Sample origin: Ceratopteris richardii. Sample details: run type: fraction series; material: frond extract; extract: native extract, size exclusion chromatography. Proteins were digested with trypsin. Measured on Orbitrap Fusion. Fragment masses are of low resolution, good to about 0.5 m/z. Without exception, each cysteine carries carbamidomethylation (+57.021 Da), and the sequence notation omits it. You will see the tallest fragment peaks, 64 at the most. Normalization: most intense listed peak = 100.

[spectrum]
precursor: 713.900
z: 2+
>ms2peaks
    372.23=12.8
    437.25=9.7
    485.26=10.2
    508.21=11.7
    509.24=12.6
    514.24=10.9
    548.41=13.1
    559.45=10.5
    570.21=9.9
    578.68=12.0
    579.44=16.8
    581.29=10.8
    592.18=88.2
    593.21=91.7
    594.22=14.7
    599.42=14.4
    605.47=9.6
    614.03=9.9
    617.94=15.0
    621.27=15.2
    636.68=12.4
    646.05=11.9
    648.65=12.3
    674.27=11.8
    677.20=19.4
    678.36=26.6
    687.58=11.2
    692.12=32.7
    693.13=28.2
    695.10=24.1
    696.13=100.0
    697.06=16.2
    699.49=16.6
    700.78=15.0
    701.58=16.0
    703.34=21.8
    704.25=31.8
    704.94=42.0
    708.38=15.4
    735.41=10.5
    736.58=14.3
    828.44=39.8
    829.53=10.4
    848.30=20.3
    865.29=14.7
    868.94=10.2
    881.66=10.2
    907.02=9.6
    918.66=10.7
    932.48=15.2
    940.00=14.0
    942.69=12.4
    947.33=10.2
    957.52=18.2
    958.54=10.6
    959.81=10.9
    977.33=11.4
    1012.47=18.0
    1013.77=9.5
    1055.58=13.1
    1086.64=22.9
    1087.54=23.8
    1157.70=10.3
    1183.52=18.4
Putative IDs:
1. LAGVEEPFVLQPK (confidence 99%)
Elemental formula: C67H107N15O19
Calculated mass: 1425.7868 Da
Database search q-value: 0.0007
Protein match: Phenylalanine ammonia-lyase (KP509_14G035200, A0A8T2T734)
Measured neutral mass: 1425.785 Da
Residues whose order the peaks leave open: L1-G3, F8-V9, P12-K13
Matched peaks: b7 (696.13), y10^2 (593.21), p-H2O^2 (704.94), y7 (828.44), b7-H2O (678.36), y9 (1086.64), b11 (1183.52), y8 (957.52), b7 13C (697.06), b6 (599.42), b10 (1055.58), y3 (372.23), b6-H2O (581.29), y8 13C (958.54), y7 13C (829.53), y4 (485.26)